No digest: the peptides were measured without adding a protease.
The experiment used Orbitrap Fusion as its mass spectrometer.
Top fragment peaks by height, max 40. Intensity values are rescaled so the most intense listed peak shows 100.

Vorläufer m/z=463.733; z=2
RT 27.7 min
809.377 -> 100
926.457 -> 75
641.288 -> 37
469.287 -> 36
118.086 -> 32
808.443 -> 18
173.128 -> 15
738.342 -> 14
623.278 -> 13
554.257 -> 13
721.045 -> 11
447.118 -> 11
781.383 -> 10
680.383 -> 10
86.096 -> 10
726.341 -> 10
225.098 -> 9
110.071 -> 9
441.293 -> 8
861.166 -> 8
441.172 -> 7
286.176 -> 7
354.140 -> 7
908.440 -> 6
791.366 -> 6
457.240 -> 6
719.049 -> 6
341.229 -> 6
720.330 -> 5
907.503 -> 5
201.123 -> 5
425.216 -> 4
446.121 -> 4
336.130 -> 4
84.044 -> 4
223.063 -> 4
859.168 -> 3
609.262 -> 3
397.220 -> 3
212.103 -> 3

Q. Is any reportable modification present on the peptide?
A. None.

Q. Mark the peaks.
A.
118.086 y1
286.176 y3
726.341 y7
201.123 b2
425.216 b4
554.257 b5
641.288 b6
738.342 b7
809.377 b8
623.278 b6-H2O
720.330 b7-H2O
791.366 b8-H2O
173.128 a2
397.220 a4
781.383 a8
926.457 prec
225.098 SH internal
336.130 SHE-H2O internal
354.140 SHE internal
441.172 SHES internal
84.044 Imm-E-H2O
86.096 Imm-L/I
110.071 Imm-H

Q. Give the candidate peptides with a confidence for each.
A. SISHESPAV
Confidence in the match: very strong, 99%
Not ruled out: none close